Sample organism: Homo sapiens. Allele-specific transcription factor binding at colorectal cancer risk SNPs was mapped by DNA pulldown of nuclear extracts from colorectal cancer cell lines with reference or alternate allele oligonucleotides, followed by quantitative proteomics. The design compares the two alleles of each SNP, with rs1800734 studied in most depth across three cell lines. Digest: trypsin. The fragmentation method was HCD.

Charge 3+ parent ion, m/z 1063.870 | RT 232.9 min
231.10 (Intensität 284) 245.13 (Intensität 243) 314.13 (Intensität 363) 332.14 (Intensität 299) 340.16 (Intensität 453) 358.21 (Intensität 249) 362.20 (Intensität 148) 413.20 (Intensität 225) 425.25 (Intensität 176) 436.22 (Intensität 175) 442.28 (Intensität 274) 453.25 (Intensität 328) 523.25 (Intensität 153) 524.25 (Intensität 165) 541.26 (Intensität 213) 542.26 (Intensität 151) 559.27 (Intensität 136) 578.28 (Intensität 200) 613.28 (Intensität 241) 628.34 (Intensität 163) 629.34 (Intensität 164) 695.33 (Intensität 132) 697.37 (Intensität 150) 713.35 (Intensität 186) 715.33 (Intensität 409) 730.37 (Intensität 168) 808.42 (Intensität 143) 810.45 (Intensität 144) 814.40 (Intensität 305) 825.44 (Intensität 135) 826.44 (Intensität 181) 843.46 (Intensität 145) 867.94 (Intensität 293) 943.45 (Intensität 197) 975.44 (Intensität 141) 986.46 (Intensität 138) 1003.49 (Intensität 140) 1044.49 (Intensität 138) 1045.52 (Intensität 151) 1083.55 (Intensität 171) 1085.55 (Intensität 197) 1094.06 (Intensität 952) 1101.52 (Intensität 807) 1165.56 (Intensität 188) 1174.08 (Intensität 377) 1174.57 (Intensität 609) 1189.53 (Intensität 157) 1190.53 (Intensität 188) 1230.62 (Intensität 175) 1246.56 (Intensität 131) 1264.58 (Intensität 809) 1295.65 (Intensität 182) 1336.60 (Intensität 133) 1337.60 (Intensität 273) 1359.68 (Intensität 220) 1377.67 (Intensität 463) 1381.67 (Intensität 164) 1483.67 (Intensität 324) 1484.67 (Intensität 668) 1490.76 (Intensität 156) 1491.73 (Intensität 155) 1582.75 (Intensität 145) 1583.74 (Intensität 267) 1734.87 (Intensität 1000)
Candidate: TETVQK[Carbamyl]LC[Carbamidomethyl]PGGQLPFLLYGTEVHTDTNK
Conf.: firm, 99%
Modifications: carbamylation on K6 and carbamidomethylation on C8
Molecular formula: C140H221N37O46S
Calculated monoisotopic mass: 3188.5812 Da
Cleavages seen: 17 of 27
Source protein: Chloride intracellular channel protein 1 (CLIC1, O00299)
Protein positions: 52-79
Measured neutral mass: 3188.588 Da
Peaks accounted for: y_15 at 1734.87, y_20(2+) at 1094.06, y_11 at 1264.58, y_10 at 1101.52, y_21(2+) M+1 at 1174.57, y_12 at 1377.67, internal PGGQ at 340.16, y_6 at 715.33, y_21(2+) at 1174.08, b_3-H2O at 314.13, internal PGGQL at 453.25, y_7 at 814.40, b_3 at 332.14, y_15(2+) at 867.94, b_2 at 231.10, internal LPF at 358.21, internal PF at 245.13, b_4-H2O at 413.20, b_5-H2O at 541.26, y_5 at 578.28, y_8 at 943.45, y_20-NH3(2+) at 1085.55, y_21-NH3(2+) at 1165.56, b_6-NH3 at 713.35, b_7-NH3 at 826.44, y_22(2+) at 1230.62, b_6 at 730.37, y_13 at 1490.76, b_9-NH3(2+) at 542.26, y_3 at 362.20, b_7 at 843.46, b_8 at 1003.49, b_8-NH3 at 986.46, y_9 at 1044.49, b_5 at 559.27, b_7-H2O at 825.44, y_11-H2O at 1246.56